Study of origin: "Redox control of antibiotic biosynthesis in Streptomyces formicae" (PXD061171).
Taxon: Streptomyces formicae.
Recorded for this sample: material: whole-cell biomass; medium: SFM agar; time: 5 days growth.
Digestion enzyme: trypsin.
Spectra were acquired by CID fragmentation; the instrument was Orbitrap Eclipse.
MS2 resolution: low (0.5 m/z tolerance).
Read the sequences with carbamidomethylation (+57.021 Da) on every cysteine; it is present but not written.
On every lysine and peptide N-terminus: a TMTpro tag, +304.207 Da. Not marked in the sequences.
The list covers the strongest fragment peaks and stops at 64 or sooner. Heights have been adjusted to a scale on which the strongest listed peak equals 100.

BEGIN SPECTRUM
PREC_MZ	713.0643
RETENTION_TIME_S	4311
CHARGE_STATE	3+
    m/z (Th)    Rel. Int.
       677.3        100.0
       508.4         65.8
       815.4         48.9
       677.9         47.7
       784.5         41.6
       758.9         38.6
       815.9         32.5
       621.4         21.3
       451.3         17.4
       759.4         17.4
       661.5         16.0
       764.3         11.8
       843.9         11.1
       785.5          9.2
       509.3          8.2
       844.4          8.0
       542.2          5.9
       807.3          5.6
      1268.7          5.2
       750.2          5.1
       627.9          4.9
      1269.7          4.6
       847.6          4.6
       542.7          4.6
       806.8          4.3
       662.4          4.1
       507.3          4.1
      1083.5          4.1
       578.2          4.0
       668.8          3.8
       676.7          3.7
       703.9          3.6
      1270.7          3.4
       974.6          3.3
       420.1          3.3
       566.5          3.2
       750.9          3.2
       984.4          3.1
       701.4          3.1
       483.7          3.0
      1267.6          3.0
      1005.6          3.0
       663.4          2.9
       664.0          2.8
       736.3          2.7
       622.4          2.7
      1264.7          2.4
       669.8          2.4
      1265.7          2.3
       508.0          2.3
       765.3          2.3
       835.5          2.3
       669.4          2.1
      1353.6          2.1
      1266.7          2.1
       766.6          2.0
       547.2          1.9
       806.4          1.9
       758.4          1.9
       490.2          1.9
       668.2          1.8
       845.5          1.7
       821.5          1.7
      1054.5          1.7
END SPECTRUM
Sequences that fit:
- EQATSYVGNVYLGK (0.99)
PTMs: only the fixed ones
Formula: C84[13C]14H155N19[15N]4O29
Calculated monoisotopic mass: 2136.1712 Da
Matched intensity: 60%
Backbone bonds with an ion: 8 of 13
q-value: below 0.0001
Species: Streptomyces formicae
Fragment annotation:
* 451.3 = y1
* 508.4 = y2
* 509.3 = y2 isotope
* 542.2 = b7++
* 621.4 = y3
* 622.4 = y3 isotope
* 627.9 = b9++
* 677.3 = b10++
* 758.9 = b11++
* 784.5 = y4
* 785.5 = y4 isotope
* 815.4 = b12++
* 821.5 = b5
* 843.9 = b13++ or y13-H2O++
* 984.4 = b6
* 1083.5 = b7
* 1353.6 = b10